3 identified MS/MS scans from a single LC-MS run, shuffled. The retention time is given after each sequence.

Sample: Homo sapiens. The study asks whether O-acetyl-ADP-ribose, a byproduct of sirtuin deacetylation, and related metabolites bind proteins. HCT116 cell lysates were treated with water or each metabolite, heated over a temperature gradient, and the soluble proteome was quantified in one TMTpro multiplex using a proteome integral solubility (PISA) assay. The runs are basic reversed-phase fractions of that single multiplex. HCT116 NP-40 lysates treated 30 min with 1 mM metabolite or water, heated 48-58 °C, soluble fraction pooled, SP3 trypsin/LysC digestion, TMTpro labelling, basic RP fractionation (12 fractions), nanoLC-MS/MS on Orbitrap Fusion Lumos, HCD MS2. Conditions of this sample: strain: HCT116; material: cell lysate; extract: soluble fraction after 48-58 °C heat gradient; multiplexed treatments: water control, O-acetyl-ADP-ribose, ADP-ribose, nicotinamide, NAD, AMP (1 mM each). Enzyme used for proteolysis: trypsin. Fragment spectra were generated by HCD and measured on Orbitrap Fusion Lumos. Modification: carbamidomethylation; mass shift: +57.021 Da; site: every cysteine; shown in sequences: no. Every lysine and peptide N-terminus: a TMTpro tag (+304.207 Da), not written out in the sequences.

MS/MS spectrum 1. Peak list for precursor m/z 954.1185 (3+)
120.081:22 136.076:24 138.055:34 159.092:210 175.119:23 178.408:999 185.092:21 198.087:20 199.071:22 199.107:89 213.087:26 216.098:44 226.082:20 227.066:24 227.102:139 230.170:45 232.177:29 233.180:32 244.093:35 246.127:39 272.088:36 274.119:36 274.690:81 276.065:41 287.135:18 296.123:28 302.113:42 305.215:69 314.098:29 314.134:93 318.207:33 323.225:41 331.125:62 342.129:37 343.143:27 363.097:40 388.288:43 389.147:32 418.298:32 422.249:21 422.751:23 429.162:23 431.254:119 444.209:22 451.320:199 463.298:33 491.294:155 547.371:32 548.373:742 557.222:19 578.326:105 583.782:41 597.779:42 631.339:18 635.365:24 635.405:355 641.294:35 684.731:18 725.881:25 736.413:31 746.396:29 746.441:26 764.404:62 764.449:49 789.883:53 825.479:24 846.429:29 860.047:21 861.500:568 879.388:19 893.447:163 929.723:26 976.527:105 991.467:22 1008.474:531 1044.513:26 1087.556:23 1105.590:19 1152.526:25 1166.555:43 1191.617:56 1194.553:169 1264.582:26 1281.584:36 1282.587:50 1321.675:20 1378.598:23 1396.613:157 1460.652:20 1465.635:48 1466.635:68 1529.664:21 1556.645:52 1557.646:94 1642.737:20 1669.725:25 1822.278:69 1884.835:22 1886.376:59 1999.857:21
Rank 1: WSWEDWSDCLSQDPESPK, probability 99%
Annotated peaks: imm W (159.092) | int SP (185.092) | int SQ-H2O (198.087) | int PE-CO (199.107) | int DP (213.087) | int SQ (216.098) | int PE (227.102) | int QD (244.093) | int SW (274.119) | y2²⁺ (274.690) | int DC (276.065) | int PES-H2O (296.123) | int DW (302.113) | tag ion (305.215) | int PES (314.134) | y3²⁺ (318.207) | int SQD (331.125) | int DPE (342.129) | int SDC (363.097) | int DWS (389.147) | y5-H2O²⁺ (422.249) | int DPES (429.162) | y5²⁺ (431.254) | int LSQD (444.209) | y1 (451.320) | a1 (463.298) | b1 (491.294) | y2 (548.373) | b2 (578.326) | y3 (635.405) | a3 (736.413) | b3-H2O (746.396) | y4-H2O (746.441) | b3 (764.404) | y4 (764.449) | y5 (861.500) | b4 (893.447) | y6 (976.527) | b5 (1008.474) | y7-NH3 (1087.556) | a6 (1166.555) | y8 (1191.617) | b6 (1194.553) | b7 (1281.584) | b7 M+1 (1282.587) | b8-H2O (1378.598) | b8 (1396.613) | b9 (1556.645) | b9 M+1 (1557.646) | b10 (1669.725) | b12 (1884.835) | b13 (1999.857)
Retention time: 83.3 min

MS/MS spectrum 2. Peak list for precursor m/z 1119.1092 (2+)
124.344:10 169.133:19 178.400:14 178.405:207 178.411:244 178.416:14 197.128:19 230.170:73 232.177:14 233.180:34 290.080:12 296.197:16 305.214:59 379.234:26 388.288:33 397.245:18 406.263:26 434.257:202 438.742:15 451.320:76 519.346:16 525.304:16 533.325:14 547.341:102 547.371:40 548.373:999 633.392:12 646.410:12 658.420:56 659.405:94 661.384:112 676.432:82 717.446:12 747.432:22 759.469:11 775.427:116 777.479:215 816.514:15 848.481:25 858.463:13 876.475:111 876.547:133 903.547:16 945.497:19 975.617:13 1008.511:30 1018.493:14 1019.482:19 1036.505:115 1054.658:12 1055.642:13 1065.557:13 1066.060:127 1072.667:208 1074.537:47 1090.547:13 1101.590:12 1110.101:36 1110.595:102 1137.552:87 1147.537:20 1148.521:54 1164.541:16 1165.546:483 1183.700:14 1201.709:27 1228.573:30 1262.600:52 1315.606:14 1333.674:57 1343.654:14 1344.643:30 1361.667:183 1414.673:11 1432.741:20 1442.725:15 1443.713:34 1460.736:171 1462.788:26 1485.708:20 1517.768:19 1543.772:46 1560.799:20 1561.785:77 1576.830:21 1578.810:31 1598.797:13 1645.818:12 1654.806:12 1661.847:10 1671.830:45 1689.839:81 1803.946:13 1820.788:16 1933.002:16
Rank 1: ELNNTCEPVVTQPK, probability 99%
Annotated peaks: int PV-CO (169.133) | int PV (197.128) | int CE (290.080) | int PVV (296.197) | tag ion (305.214) | int PVVT (397.245) | a1 (406.263) | b1 (434.257) | y1 (451.320) | a2 (519.346) | int PVVTQ (525.304) | b2 (547.341) | y2 (548.373) | a3 (633.392) | y3-H2O (658.420) | y3-NH3 (659.405) | b3 (661.384) | y3 (676.432) | a4 (747.432) | y4-H2O (759.469) | b4 (775.427) | y4 (777.479) | a5 (848.481) | b5-H2O (858.463) | b5 (876.475) | y5 (876.547) | y6 (975.617) | a6 (1008.511) | b6-H2O (1018.493) | b6-NH3 (1019.482) | b6 (1036.505) | y7-H2O (1054.658) | y7-NH3 (1055.642) | y7 (1072.667) | precursor-H2O²⁺ (1110.101) | precursor-NH3²⁺ (1110.595) | a7 (1137.552) | b7-H2O (1147.537) | b7-NH3 (1148.521) | b7 (1165.546) | y8-H2O (1183.700) | y8 (1201.709) | b8 (1262.600) | a9 (1333.674) | b9-H2O (1343.654) | b9-NH3 (1344.643) | b9 (1361.667) | a10 (1432.741) | b10-H2O (1442.725) | b10-NH3 (1443.713) | b10 (1460.736) | y10 (1462.788) | b11-H2O (1543.772) | b11 (1561.785) | y11 (1576.830) | a12 (1661.847) | b12-H2O (1671.830) | b12 (1689.839) | y13 (1803.946)
Retention time: 26.5 min

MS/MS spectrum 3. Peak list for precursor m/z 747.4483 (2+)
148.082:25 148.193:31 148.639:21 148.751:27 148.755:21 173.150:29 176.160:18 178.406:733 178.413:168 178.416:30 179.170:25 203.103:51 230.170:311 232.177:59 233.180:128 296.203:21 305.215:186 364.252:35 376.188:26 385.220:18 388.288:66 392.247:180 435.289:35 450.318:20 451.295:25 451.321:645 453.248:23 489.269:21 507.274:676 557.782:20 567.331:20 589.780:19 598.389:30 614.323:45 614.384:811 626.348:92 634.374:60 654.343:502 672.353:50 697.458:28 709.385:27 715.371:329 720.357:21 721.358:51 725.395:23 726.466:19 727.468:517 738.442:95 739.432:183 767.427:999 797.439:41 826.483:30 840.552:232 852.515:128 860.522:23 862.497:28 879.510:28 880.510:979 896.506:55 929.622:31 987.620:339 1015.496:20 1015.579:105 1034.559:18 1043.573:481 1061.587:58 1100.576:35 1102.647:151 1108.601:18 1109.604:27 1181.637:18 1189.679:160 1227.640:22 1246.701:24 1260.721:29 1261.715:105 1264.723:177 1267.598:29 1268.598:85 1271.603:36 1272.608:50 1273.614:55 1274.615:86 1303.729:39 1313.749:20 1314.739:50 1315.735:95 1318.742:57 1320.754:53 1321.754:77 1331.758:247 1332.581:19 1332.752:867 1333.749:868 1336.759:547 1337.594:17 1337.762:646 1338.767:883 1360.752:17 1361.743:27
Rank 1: SDFLLYK, probability 99%
Annotated peaks: tag ion (305.215) | a1 (364.252) | int DFL (376.188) | b1 (392.247) | y1 (451.321) | b2-H2O (489.269) | b2 (507.274) | y2 (614.384) | a3 (626.348) | b3 (654.343) | y3 (727.468) | precursor-H2O²⁺ (738.442) | a4 (739.432) | b4 (767.427) | y4 (840.552) | a5 (852.515) | b5-H2O (862.497) | b5 (880.510) | y5 (987.620) | a6 (1015.579) | b6 (1043.573) | y6 (1102.647)
Retention time: 55.4 min